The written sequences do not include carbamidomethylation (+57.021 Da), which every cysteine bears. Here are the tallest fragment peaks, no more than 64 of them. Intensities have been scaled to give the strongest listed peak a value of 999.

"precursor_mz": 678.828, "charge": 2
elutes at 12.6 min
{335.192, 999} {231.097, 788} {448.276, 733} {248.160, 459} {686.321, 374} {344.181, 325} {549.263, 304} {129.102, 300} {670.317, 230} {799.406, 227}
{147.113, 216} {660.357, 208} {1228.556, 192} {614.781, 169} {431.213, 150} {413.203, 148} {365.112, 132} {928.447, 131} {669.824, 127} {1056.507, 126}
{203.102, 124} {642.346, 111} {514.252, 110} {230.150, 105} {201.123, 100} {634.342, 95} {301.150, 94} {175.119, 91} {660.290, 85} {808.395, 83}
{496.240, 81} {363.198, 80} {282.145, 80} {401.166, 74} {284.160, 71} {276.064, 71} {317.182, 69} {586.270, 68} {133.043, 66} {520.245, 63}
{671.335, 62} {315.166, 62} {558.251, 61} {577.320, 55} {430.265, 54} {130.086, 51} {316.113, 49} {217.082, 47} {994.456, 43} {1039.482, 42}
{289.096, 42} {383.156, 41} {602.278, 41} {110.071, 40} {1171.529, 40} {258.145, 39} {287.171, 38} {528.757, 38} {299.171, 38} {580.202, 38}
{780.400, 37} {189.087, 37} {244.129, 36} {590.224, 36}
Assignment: KGDQELHGESTR (99%)
Theoretical neutral mass: 1355.6430 Da; Intensity explained: 30%; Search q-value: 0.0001; From protein: Cell adhesion molecule 3 (CADM3, A0A3Q1M7P7); Species: Bos taurus; Observed mass: 1355.641 Da; Order taken from the database: G8-E9, S10-T11
Peak assignments: 175.12 = y1 | 363.20 = y3 | 549.26 = y5 | 686.32 = y6 | 799.41 = y7 | 928.45 = y8 | 1056.51 = y9 | 528.76 = y9(2+) | 1171.53 = y10 | 586.27 = y10(2+) | 1228.56 = y11 | 614.78 = y11(2+) | 301.15 = b3 | 558.25 = b5 | 671.34 = b6 | 808.40 = b7 | 994.46 = b9 | 1039.48 = y9-NH3 | 520.25 = y9-NH3(2+) | 780.40 = a7 | 669.82 = precursor-H2O(2+) | 670.32 = precursor-NH3(2+) | 110.07 = H immonium

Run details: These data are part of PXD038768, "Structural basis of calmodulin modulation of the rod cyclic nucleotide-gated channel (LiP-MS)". Sample organism: Bos taurus. Sample conditions: material: rod outer segment membranes. The peptides result from digestion with trypsin. Which instrument and fragmentation? Orbitrap Exploris 480 and HCD.